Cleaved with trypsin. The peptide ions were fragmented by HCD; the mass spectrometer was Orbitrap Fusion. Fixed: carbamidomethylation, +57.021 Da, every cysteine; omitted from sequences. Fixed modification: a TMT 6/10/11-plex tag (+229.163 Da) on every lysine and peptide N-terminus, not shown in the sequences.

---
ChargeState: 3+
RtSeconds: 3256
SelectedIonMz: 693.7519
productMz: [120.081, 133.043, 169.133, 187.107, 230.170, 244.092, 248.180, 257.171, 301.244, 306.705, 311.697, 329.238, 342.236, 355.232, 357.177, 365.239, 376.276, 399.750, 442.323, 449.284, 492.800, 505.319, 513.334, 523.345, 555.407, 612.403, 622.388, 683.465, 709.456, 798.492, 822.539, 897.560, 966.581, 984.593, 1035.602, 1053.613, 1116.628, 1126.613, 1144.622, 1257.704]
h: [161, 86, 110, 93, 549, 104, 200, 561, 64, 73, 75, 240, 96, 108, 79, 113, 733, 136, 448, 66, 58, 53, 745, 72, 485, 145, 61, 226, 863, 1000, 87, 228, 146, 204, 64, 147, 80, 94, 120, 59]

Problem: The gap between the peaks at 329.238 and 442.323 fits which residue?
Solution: The match is leucine or isoleucine (L/I): gap 113.085, residue mass 113.084.

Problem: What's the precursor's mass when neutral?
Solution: By the relation M = (m/z − 1.00728) × 3, M is 2078.234 Da.

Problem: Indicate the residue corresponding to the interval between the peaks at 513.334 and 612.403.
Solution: Measured gap 99.069 versus residue mass 99.068: a match to valine (V).

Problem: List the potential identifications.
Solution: {"VIIQDVSCLLPVHK": 0.99}

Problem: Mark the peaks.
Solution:
m/z 376.276: y1
m/z 513.334: y2
m/z 257.171: y2^2
m/z 612.403: y3
m/z 306.705: y3^2
m/z 709.456: y4
m/z 355.232: y4^2
m/z 822.539: y5
m/z 329.238: b1
m/z 442.323: b2
m/z 555.407: b3
m/z 683.465: b4
m/z 798.492: b5
m/z 897.560: b6
m/z 984.593: b7
m/z 1144.622: b8
m/z 1257.704: b9
m/z 966.581: b7-H2O
m/z 1126.613: b8-H2O
m/z 301.244: a1
m/z 1116.628: a8
m/z 187.107: int VS
m/z 244.092: int QD
m/z 357.177: int IQD
m/z 133.043: imm. C(cam)
m/z 230.170: whole tag

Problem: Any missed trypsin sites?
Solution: No missed cleavages.

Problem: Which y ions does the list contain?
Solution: y1, y2, y3, y4 and y5.

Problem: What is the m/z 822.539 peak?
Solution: m/z 822.539 is assigned as y5, that is, the last 5 residues (LPVHK), charge 1+.

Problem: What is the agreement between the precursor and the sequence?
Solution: theoretical_mz=693.7515; error=+0.5 ppm.